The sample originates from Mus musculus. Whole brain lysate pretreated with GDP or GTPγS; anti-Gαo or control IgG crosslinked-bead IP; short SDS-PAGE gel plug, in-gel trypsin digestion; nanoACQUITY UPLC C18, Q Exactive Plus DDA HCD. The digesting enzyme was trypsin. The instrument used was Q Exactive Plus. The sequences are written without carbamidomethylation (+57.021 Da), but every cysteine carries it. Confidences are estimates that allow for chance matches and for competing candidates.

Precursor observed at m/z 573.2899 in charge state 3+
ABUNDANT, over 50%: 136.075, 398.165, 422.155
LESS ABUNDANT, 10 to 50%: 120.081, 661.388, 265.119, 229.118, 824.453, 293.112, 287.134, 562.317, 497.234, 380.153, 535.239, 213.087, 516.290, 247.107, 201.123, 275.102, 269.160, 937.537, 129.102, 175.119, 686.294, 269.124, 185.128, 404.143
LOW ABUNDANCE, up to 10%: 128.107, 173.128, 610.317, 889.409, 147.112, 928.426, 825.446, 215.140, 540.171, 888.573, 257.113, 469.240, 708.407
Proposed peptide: YTDCLQLYVNSTLK (firm, 99%)
Mods: only the fixed ones; Formula: C76H120N18O25S; Monoisotopic mass: 1716.8393 Da; Precursor error: +5.0 ppm; Share of listed intensity explained: 37%; From protein: Reticulon-1 (Rtn1, Q8K0T0); Taxon: Mus musculus; Measured neutral mass: 1716.848 Da; Order taken from the database: Y1-T2, L5-Q6, N10-L13
Fragment assignments: y1 at 147.112; y5 at 562.317; y6 at 661.388; y7 at 824.453; y8 at 937.537; b2 at 265.119; b3 at 380.153; b4 at 540.171; y1-H2O at 129.102; b2-H2O at 247.107; imm. Y at 136.075